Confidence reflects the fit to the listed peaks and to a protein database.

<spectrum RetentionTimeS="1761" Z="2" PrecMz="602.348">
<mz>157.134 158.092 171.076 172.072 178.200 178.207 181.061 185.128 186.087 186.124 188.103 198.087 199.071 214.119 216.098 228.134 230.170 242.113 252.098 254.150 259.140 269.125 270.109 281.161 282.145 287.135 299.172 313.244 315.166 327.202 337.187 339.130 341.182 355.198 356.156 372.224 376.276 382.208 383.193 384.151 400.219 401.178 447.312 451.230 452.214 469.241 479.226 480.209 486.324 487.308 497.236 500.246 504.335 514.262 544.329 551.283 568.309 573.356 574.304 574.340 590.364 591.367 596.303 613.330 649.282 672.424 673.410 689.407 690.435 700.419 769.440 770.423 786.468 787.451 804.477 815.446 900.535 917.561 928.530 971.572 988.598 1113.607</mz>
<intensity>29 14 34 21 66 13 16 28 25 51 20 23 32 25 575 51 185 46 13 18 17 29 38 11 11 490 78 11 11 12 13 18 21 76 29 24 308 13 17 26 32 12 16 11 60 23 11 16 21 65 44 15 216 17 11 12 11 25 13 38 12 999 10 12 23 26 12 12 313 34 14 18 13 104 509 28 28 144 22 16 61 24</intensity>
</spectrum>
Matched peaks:
m/z 591.367: y_3+
m/z 216.098: b_2+
m/z 804.477: y_5+
m/z 287.135: b_3+
m/z 690.435: y_4+
m/z 376.276: y_1+
m/z 504.335: y_2+
m/z 230.170: whole tag
m/z 917.561: y_6+
m/z 787.451: y_5-NH3+
m/z 299.172: int. NAL
m/z 487.308: y_2-NH3+
m/z 988.598: y_7+
m/z 228.134: int. LN
m/z 186.124: int. NV-CO
m/z 497.236: b_5-NH3+
m/z 270.109: b_3-NH3+
m/z 574.340: y_3-NH3+
m/z 400.219: b_4+
m/z 199.071: b_2-NH3+
m/z 269.125: b_3-H2O+
m/z 157.134: int. AL-CO
m/z 900.535: y_6-NH3+
m/z 185.128: int. AL
m/z 672.424: y_4-H2O+
m/z 573.356: y_3-H2O+
m/z 186.087: int. NA
m/z 214.119: int. NV
m/z 372.224: a_4+
m/z 198.087: b_2-H2O+
m/z 486.324: y_2-H2O+
m/z 188.103: a_2+
m/z 514.262: b_5+
m/z 259.140: a_3+
m/z 383.193: b_4-NH3+
m/z 971.572: y_7-NH3+
m/z 158.092: int. NA-CO
m/z 786.468: y_5-H2O+
m/z 382.208: b_4-H2O+
m/z 613.330: b_6+
m/z 327.202: int. LNV
m/z 673.410: y_4-NH3+
m/z 315.166: int. VSQ
m/z 596.303: b_6-NH3+
Best candidate: TNALNVSQK(tmt)
Confidence in the match: almost certain, 99%
Calculated mass: 1202.6822 Da
Matched intensity: 85%
Cleavages seen: 7 of 8
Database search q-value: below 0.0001
Species: Mus musculus
Measured neutral mass: 1202.681 Da

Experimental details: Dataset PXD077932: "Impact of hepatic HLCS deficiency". The sample is from Mus musculus. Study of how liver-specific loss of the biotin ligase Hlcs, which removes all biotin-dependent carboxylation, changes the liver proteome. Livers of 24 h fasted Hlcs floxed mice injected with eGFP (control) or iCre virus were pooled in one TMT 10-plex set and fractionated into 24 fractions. Conditions of this sample: run type: fraction series; material: liver; genotype: Hlcs floxed; time: 24 h fasted; tmt mix: eGFP-injected control and iCre-injected Hlcs liver knockout; fraction: 21. Proteins were digested with trypsin. Instrument: Orbitrap Fusion Lumos, HCD.